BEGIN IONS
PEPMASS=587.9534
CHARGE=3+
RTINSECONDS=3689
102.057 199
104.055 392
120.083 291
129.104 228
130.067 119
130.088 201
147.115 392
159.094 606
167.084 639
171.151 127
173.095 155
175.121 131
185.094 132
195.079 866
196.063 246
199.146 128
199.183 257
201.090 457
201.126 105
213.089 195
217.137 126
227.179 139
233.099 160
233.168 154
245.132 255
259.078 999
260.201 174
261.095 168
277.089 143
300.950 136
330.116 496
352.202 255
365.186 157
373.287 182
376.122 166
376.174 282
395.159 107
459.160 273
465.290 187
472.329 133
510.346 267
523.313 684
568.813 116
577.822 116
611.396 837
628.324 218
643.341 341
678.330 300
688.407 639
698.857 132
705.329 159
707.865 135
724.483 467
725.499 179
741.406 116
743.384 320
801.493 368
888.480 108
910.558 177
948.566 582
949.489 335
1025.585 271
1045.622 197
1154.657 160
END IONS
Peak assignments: 147.12 y1 +K; 260.20 y2 +L; 373.29 y3 +L; 510.35 y4 +H; 611.40 y5 +T; 724.48 y6 +I; 910.56 y7 +W; 1025.59 y8 +D; 577.82 y9^2+ +E; 643.34 y10^2+ +M; 707.87 y11^2+ +E; 743.38 y12^2+ +A; 277.09 b2 +EM[Oxidation]; 129.10 y1-H2O; 130.09 y1-NH3; 568.81 y9-H2O^2+; 698.86 y11-H2O^2+; 213.09 b2-CH4SO; 259.08 b2-H2O; 330.12 b3-H2O; 459.16 b4-H2O; 102.06 a1; 173.10 int. AE-CO; 199.18 int. LL-CO; 201.09 int. AE; 227.18 int. LL; 233.10 int. EM-CO; 261.10 int. EM; 352.20 int. ITH; 376.12 int. MED; 465.29 int. ITHL; 104.06 M immonium; 159.09 W immonium
Proposed peptide: EM[Oxidation]AEMEDWITHLLK
Confidence: 99%
PTMs: oxidation on M2; Molecular formula: C77H120N18O25S2; Mass error: +15.3 ppm; Matched intensity: 54%; Cleavages seen: 12 of 13; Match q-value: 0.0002; Order not fixed by the main ion series: E1-M2
Probable second peptide in the scan: MPFITDILAR (2+), giving 175.12 y1; 376.17 b3; 472.33 y4; 688.41 y6; 801.49 y7; 948.57 y8; 1045.62 y9

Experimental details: The sample: material: bacterial cells; medium: meat simulation medium; time: exponential growth phase. Enzyme: trypsin. The fragmentation method was HCD, and the measurements were made on Q Exactive HF-X.